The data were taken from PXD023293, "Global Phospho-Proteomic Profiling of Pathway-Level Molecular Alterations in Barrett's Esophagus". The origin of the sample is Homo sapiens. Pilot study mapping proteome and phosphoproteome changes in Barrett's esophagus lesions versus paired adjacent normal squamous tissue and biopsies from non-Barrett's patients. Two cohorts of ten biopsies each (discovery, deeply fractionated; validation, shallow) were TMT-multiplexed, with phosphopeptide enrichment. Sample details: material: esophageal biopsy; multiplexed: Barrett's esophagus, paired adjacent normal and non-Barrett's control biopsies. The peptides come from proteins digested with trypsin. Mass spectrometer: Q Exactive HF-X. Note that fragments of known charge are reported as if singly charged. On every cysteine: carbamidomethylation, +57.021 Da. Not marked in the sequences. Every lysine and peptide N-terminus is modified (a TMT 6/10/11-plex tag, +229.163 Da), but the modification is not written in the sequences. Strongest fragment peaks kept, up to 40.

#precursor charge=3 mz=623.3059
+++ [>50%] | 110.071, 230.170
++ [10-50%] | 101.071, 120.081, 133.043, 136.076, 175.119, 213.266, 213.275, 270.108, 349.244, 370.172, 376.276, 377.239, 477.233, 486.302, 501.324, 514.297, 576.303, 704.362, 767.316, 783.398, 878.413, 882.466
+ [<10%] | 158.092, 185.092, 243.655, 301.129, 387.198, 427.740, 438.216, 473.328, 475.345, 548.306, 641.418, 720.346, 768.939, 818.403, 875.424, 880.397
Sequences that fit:
1. CSVQNGLLGCYPDR [99%]
Molecular formula: C75[13C]4H127N22[15N]O25S2
Explained intensity: 38%
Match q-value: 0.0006
Protein: IgGFc-binding protein (FCGBP, Q9Y6R7)
Position in protein: 847-860
Species: Homo sapiens
Order not fixed by the main ion series: C1-S2, G9-Y11, P12-D13
Identified fragments:
175.119,y(1)+
387.198,y(3)+
767.316,y(6)+
880.397,y(7)+
477.233,b(2)+
576.303,b(3)+
704.362,b(4)+
818.403,b(5)+
875.424,b(6)+
158.092,y(1)-NH3+
370.172,y(3)-NH3+
548.306,a(3)+
101.071,immonium Q
133.043,immonium C(cam)
136.076,immonium Y
230.170,cleaved tag